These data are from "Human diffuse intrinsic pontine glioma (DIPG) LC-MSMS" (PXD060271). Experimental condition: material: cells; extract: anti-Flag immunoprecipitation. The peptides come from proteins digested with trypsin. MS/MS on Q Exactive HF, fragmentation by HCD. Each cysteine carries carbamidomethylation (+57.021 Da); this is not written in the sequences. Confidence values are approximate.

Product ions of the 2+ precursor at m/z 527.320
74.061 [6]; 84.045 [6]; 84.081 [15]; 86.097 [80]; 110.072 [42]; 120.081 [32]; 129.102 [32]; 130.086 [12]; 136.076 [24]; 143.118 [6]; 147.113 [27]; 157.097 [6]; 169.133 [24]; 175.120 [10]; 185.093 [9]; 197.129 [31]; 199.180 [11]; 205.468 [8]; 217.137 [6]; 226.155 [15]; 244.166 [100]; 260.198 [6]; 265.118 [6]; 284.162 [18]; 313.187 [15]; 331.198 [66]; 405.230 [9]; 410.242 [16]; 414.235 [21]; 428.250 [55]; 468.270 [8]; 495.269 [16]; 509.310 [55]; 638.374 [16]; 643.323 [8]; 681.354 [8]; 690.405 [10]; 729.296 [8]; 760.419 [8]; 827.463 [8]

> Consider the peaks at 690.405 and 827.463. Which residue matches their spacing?
The spacing of 137.058 matches histidine (H), whose residue mass is 137.059.

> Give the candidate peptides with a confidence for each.
LLHTDTLLK 99%

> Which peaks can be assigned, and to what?
74.061 [imm(T)] | 84.081 [imm(K-NH3)] | 86.097 [imm(L/I)] | 110.072 [imm(H)] | 129.102 [y1-H2O] | 130.086 [y1-NH3] | 147.113 [y1] | 199.180 [a2] | 260.198 [y2] | 405.230 [y7-H2O^2] | 414.235 [y7^2] | 681.354 [b6] | 690.405 [y6] | 827.463 [y7]

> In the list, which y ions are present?
y1, y2, y6 and y7.

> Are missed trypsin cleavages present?
No missed sites.

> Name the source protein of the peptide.
E3 ISG15--protein ligase HERC5 (HERC5, Q9UII4), residues 644 to 652.

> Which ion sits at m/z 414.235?
m/z 414.235 corresponds to y7^2, i.e. the last 7 residues (HTDTLLK), charge 2+.